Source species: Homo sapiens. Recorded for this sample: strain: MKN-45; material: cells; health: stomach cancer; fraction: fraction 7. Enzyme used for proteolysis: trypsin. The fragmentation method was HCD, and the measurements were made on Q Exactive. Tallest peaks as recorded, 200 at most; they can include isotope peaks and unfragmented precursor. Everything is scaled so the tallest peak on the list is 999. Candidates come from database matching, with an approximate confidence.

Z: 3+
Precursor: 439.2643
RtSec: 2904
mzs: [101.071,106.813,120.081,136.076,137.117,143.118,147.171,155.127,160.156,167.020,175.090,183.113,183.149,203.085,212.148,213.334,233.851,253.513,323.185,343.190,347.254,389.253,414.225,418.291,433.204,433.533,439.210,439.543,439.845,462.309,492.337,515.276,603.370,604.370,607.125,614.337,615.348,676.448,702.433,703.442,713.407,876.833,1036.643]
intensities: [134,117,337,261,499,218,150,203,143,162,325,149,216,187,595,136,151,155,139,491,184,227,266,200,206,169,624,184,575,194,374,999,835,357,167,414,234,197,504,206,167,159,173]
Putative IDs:
1. K[Label:13C(6)15N(2)]PIAGQVVTAMGK[Label:13C(6)15N(2)] (0.99)
Mods: a heavy SILAC label on K1 and a heavy SILAC label on K13; Formula: C45[13C]12H102N12[15N]4O16S; Monoisotopic mass: 1314.7664 Da; Mass error: +3.5 ppm; Intensity explained: 53%; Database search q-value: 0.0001; Organism: Homo sapiens; Neutral mass: 1314.771 Da
Peaks accounted for:
* 515.276 = y5
* 603.370 = b6
* 212.148 = y2
* 702.433 = b7
* 137.117 = y1-H2O
* 343.190 = y3
* 614.337 = y6
* 604.370 = b6 iso1
* 175.090 = int(AM-CO)
* 414.225 = y4
* 703.442 = b7 iso1
* 155.127 = y1
* 418.291 = b4
* 203.085 = int(AM)
* 347.254 = b3
* 713.407 = y7
* 101.071 = immonium Q